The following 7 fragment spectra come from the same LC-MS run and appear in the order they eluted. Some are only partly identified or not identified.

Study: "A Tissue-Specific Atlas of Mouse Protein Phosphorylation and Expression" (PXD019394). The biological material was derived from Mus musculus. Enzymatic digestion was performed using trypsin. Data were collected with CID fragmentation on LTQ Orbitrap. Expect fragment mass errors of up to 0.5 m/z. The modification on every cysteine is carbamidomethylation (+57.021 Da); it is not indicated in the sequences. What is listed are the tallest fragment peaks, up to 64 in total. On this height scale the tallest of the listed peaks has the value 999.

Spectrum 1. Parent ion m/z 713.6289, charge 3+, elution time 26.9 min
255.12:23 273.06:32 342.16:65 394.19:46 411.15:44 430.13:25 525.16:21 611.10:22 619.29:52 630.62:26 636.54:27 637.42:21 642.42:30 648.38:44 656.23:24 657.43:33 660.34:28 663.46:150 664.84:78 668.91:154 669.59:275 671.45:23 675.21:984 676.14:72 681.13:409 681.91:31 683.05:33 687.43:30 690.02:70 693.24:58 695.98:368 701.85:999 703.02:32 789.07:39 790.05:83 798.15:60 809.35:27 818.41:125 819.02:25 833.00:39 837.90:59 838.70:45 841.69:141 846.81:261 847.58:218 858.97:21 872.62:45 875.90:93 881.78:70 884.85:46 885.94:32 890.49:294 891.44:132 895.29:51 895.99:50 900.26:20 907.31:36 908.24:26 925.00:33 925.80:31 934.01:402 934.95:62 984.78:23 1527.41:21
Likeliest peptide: GGGTSSGGSSS(ph)TNSLTGS(ph)RPPK, speculative, 15% / GGGTSSGGS(ph)SSTNSLTGS(ph)RPPK, speculative, 15% / GGGTSSGGSSS(ph)TNS(ph)LTGSRPPK, speculative, 10% / GGGTSSGGS(ph)SSTNS(ph)LTGSRPPK, speculative, 10%
Observed mass: 2137.865 Da
Interpreted peaks under the best match: 619.29 = y11++, 790.05 = y14++, 818.41 = y15++, 846.81 = y16++, 890.49 = y17++, 934.01 = y18++, 273.06 = b4, 648.38 = b9, 798.15 = y16-H3PO4++, 841.69 = y17-H3PO4++, 884.85 = y18-H3PO4++, 255.12 = b4-H2O, 342.16 = b5-H2O, 681.13 = prec-H3PO4+++

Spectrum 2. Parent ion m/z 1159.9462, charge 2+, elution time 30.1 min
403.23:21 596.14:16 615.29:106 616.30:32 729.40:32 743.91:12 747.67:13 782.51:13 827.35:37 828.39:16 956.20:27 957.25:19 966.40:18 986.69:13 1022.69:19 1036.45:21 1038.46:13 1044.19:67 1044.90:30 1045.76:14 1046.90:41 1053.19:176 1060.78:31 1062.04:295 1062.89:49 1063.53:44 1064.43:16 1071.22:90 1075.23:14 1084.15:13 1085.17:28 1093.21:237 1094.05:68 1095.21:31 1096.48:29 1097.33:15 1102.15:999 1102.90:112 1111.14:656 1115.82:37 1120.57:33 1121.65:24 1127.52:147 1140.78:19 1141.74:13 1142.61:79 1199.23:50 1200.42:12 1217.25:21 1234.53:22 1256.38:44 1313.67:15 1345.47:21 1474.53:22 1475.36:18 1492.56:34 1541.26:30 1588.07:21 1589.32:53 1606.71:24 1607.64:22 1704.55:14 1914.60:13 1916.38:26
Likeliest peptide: TEARS(ph)SDEENGPPSS(ph)PDLDR, tentative, 50% / TEARSS(ph)DEENGPPSS(ph)PDLDR, speculative, 35% / T(ph)EARSSDEENGPPSS(ph)PDLDR, speculative, 5%
Species: Mus musculus | Observed mass: 2317.878 Da
Interpreted peaks under the best match: 403.23 = y3, 615.29 = y5, 1063.53 = y9, 1120.57 = y10, 1234.53 = y11, 1492.56 = y13, 1044.90 = y18++, 827.35 = b7, 956.20 = b8, 1085.17 = b9, 1199.23 = b10, 1256.38 = b11, 1704.55 = b15, 1345.47 = y12-H2O, 1474.53 = y13-H2O, 729.40 = b7-H3PO4, 1606.71 = b15-H3PO4, 1111.14 = prec-H3PO4++, 616.30 = y5 isotope, 828.39 = b7 isotope, 957.25 = b8 isotope, 1064.43 = y9 isotope, 1121.65 = y10 isotope, 1200.42 = b10 isotope, 1475.36 = y13-H2O isotope

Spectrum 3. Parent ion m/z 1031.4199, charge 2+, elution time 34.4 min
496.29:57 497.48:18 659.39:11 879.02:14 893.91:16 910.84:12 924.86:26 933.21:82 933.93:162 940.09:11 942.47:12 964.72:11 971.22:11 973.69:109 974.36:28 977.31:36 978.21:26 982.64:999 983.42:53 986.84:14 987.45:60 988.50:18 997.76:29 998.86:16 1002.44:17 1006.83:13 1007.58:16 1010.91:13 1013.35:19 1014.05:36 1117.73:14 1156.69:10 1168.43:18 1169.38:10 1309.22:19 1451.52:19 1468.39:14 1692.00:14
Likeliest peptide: LANALS(ph)EDT(ph)GPSSYPSHR, tentative, 40% / LANALS(ph)EDTGPSS(ph)YPSHR, speculative, 10% / LANALS(ph)EDTGPS(ph)SYPSHR, speculative, 10%
Observed mass: 2060.825 Da
Interpreted peaks under the best match: 496.29 = y4, 987.45 = y9, 977.31 = b9-H3PO4, 982.64 = prec-H3PO4++, 497.48 = y4 isotope, 978.21 = b9-H3PO4 isotope, 988.50 = y9 isotope

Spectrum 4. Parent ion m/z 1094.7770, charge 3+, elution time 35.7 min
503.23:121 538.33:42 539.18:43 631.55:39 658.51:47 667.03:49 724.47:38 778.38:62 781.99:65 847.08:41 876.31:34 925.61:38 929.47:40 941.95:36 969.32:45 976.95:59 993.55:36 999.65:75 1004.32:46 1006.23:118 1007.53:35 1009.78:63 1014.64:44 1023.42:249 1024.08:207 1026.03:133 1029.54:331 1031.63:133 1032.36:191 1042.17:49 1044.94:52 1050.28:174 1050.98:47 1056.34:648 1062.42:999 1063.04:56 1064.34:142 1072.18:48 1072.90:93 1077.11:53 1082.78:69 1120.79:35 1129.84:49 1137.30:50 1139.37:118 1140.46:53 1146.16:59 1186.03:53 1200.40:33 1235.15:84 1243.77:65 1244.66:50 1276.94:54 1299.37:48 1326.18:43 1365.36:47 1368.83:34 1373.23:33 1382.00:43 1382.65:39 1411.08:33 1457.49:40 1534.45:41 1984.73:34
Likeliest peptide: GTGPGGQLQDLDCS(ph)SS(ph)DDEGATQNTKPSATK, speculative, 35% / GTGPGGQLQDLDCS(ph)S(ph)SDDEGATQNTKPSATK, speculative, 35% / GTGPGGQLQDLDCSS(ph)S(ph)DDEGATQNTKPSATK, speculative, 20%
Species: Mus musculus | Observed mass: 3281.309 Da
Interpreted peaks under the best match: 503.23 = y5, 1072.90 = y19++, 1129.84 = y20++, 1243.77 = y22++, 1024.08 = b11, 1139.37 = b12, 1299.37 = b13, 1326.18 = b25++, 1023.42 = y19-H3PO4++, 1137.30 = y21-H3PO4++, 1006.23 = b11-H2O, 1031.63 = b19-H2O++ or b19-NH3++, 1235.15 = y22-H2O++ or y22-NH3++, 1062.42 = prec-H3PO4+++, 1140.46 = b12 isotope

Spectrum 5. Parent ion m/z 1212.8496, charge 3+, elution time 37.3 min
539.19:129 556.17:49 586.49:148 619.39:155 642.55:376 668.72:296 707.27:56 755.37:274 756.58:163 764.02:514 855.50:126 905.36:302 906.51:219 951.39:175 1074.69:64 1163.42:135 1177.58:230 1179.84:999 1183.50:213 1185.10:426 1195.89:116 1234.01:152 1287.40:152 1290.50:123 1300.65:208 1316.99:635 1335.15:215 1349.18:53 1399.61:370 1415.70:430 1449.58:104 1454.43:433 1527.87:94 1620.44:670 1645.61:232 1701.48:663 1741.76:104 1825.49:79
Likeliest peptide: (pyro)-QADVADQQTTELPAENGETENQS(ph)PASEEEKEAK, fair, 70% / (pyro)-QADVADQQTTELPAENGETENQSPAS(ph)EEEKEAK, speculative, 15%
Species: Mus musculus | Observed mass: 3635.527 Da
Interpreted peaks under the best match: 707.27 = y12++, 764.02 = y13++, 1234.01 = y22++, 1349.18 = y24++, 1399.61 = y25++, 1527.87 = y27++, 1620.44 = y29++, 1645.61 = b30++, 1185.10 = y22-H3PO4++, 1701.48 = b31-H2O++, 1179.84 = prec-H3PO4+++

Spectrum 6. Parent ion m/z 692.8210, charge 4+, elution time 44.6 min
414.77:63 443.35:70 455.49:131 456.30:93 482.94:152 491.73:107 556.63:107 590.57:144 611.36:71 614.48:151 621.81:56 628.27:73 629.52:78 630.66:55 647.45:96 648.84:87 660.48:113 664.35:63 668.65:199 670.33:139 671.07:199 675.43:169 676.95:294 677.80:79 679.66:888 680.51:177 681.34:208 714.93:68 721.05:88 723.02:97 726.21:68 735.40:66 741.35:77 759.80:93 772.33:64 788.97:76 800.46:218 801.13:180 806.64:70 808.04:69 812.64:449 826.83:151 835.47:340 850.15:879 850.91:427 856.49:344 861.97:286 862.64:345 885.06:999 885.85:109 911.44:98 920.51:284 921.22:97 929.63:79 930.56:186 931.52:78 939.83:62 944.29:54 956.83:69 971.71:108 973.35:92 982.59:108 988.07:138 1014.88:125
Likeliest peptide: ALLASTAISTAVDNSGSGDKPSSVS(ph)HSE, speculative, 30% / ALLASTAISTAVDNSGSGDKPSSVSHS(ph)E, speculative, 25% / ALLASTAISTAVDNSGSGDKPSS(ph)VSHSE, speculative, 20% / ALLASTAISTAVDNSGSGDKPS(ph)SVSHSE, speculative, 15%
Species: Mus musculus | Observed mass: 2767.255 Da
Interpreted peaks under the best match: 648.84 = y12++, 721.05 = y14++, 835.47 = y16++, 885.06 = y17++, 590.57 = y17+++, 920.51 = y18++, 1014.88 = y20++, 741.35 = b8, 929.63 = b10, 930.56 = b20++, 982.59 = b11-H2O, 911.44 = b10-H2O or y18-H2O++, 668.65 = prec-H3PO4++++

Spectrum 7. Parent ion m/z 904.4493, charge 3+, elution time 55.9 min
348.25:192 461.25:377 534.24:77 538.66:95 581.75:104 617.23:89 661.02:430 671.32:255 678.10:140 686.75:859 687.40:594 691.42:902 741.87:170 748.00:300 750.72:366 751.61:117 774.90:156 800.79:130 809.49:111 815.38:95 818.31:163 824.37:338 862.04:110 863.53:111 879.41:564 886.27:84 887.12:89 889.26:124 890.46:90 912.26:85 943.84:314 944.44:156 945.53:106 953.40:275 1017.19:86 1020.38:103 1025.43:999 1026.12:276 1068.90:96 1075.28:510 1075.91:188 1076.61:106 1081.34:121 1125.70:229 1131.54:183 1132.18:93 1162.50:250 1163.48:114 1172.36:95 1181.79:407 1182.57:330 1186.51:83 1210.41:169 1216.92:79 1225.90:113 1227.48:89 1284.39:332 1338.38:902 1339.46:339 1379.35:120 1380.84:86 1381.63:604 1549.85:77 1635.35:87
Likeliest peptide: YVWLVYEQEQPLSCDEPILSNK picked at isotope +1, good, 90%
Modified residues: only the fixed ones | Calculated monoisotopic mass: 2709.2996 Da | Backbone bonds with an ion: 14 of 21 | Observed mass: 2710.326 Da (M+1 peak) | Stretches of unproven order: Y1-W3, L4-V5, P11-L12, C14-E16, N21-K22
Interpreted peaks: 348.25 = y3, 461.25 = y4, 671.32 = y6, 1162.50 = y10, 581.75 = y10++, 686.75 = y12++, 750.72 = y13++, 815.38 = y14++, 879.41 = y15++, 943.84 = y16++, 1025.43 = y17++, 1131.54 = y19++, 824.37 = b6, 953.40 = b7, 1081.34 = b8, 1210.41 = b9, 1338.38 = b10, 774.90 = b12++, 818.31 = b13++, 1020.38 = b16++, 1068.90 = b17++, 1125.70 = b18++, 1181.79 = b19++, 1225.90 = b20++, 741.87 = y13-H2O++, 809.49 = b13-H2O++, 534.24 = a4, 1075.28 = y9 or y18++, 1163.48 = y10 isotope, 1339.46 = b10 isotope